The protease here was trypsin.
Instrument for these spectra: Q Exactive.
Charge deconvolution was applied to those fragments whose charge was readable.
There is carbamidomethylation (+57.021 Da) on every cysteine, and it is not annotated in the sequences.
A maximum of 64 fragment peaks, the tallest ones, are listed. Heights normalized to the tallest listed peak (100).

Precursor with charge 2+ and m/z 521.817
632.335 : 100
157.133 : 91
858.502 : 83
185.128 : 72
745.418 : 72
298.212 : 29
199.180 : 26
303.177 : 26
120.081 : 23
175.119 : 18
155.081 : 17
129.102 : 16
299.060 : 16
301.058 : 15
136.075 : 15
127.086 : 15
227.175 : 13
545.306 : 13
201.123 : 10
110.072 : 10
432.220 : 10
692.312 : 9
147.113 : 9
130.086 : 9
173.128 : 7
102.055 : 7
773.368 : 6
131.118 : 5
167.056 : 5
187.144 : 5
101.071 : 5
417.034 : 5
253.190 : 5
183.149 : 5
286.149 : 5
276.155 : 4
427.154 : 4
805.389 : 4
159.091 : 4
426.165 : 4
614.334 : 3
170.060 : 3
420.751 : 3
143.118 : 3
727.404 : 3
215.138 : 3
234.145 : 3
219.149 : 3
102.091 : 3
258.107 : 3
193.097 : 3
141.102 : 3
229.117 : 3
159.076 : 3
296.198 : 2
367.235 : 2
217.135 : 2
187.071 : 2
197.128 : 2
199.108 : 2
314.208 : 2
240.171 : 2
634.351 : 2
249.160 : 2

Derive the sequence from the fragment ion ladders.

The neutral mass calculated from the precursor m/z 521.817 and charge 2+ is 1041.619 Da.

Starting from water plus a proton (19.018), the y series reads from the C-terminus:
y1 175.119: +156.101 = R
y2 303.177: +128.058 = Q
y3 432.220: +129.043 = E
y4 545.306: +113.086 = L/I
y5 632.335: +87.029 = S
y6 745.418: +113.083 = L/I
y7 858.502: +113.084 = L/I
Mass difference, last y ion to MH+: 184.12 = tentatively A + L/I, order unknown

From the N-terminus, the b series, with one proton (1.007) as its origin:
b2 185.128: +184.121 = tentatively A + L/I, order unknown
b3 298.212: +113.084 = L/I

Partial sequence: {184.121}LLSLEQR. Any L could be I.

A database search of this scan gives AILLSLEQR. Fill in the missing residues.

AI weighs 184.121, for the gap of 184.121.
The peptide's calculated mass is 1041.618 Da.

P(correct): 0.99
Matched peaks: 175.119 y1 | 303.177 y2 | 432.220 y3 | 545.306 y4 | 632.335 y5 | 745.418 y6 | 858.502 y7 | 185.128 b2 | 298.212 b3 | 286.149 y2-NH3 | 727.404 y6-H2O | 420.751 y7-H2O 2+ | 157.133 a2 | 173.128 internal-LS-CO | 199.180 internal-IL-CO | 201.123 internal-LS | 227.175 internal-IL | 258.107 internal-EQ | 296.198 internal-LLS-H2O | 314.208 internal-LLS | 101.071 immonium Q | 102.055 immonium E